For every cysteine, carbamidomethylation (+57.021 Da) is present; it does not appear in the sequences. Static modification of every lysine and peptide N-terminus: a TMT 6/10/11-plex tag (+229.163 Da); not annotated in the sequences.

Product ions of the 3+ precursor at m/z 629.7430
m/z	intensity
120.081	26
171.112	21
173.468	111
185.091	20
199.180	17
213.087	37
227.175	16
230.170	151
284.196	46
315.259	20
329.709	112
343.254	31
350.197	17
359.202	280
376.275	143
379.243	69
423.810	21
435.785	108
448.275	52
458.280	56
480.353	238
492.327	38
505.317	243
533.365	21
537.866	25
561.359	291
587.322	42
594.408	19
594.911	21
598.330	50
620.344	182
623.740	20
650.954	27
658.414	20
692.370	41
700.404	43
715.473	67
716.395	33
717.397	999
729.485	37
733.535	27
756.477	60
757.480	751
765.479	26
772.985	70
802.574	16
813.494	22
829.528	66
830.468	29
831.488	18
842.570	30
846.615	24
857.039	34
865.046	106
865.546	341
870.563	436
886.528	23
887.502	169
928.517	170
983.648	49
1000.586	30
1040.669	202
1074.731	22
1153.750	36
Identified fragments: 376.275 [y1], 733.535 [y2], 846.615 [y3], 423.810 [y3^2], 480.353 [y4^2], 1074.731 [y5], 537.866 [y5^2], 594.408 [y6^2], 650.954 [y7^2], 715.473 [y8^2], 772.985 [y9^2], 343.254 [b1], 458.280 [b2], 587.322 [b3], 700.404 [b4], 813.494 [b5], 928.517 [b6], 756.477 [b9^2], 315.259 [a1], 623.740 [p-H2O^3], 230.170 [intact tag], 594.911 [y6^2 iso1]
What it could be: {"LDEILDILKK": "99%"}
Modifications: only the fixed ones | Chemical formula: C79[13C]12H158N15[15N]3O23 | Calculated mass: 1886.2061 Da | Error: +0.6 ppm | Explained intensity: 20% | Bond coverage: 9 of 9 | Protein: proline--tRNA ligase (CTHT_0036140, G0S7A3) | Position in protein: 352-361 | Residues whose order the peaks leave open: none

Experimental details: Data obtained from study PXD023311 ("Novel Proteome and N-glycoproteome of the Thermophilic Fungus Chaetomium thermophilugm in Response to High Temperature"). Species sampled: Thermochaetoides thermophila. Recorded for this sample: strain: CGMCC 3.17990; material: mycelium; medium: CCM medium; time: 3 days growth; temperature: 30, 50 and 55 °C mixed in one TMT set; fraction: 18. The digestion used trypsin. For these measurements the instrument was Q Exactive Plus and fragmentation was done by HCD.